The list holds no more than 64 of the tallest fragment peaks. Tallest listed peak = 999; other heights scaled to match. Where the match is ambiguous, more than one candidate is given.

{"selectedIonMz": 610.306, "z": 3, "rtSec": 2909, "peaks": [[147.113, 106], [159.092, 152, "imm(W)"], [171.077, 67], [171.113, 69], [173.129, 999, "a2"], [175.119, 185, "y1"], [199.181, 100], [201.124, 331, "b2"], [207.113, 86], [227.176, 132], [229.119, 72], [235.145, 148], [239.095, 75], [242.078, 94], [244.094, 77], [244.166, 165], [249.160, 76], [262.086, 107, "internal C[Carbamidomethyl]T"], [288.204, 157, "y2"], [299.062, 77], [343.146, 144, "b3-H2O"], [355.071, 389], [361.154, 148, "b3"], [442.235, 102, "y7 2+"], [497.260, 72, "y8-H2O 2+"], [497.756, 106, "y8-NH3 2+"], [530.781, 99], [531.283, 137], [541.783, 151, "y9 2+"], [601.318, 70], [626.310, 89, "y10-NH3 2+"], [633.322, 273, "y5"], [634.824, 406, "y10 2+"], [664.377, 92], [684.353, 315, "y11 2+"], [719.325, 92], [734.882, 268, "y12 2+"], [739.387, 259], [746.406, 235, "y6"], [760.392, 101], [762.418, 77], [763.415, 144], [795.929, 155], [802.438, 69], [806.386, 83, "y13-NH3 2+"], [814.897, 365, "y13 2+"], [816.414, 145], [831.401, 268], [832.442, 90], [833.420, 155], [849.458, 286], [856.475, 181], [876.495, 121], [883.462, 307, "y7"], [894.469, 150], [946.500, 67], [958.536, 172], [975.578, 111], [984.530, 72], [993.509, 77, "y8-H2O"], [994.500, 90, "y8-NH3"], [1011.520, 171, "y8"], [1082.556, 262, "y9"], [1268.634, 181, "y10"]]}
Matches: {"SLC[Carbamidomethyl]TVWAQHLSEELR": "99%"}
Modified residues: carbamidomethylation on C3
Molecular formula: C79H125N23O25S
Calculated mass: 1827.8938 Da
Intensity explained: 54%
Bond coverage: 11 of 14
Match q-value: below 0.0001
Protein match: Large ribosomal subunit protein uL3y (ARP2, P22738)
Organism: Arabidopsis thaliana
Residues the ladder does not order: S1-L2, S11-E13

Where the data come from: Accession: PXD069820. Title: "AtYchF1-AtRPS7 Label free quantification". The analysed material came from Arabidopsis thaliana. The sample: material: whole seedlings; time: 11 days old. Digestion was done with trypsin. The measurements used Orbitrap Fusion Lumos as the mass spectrometer and HCD for fragmentation.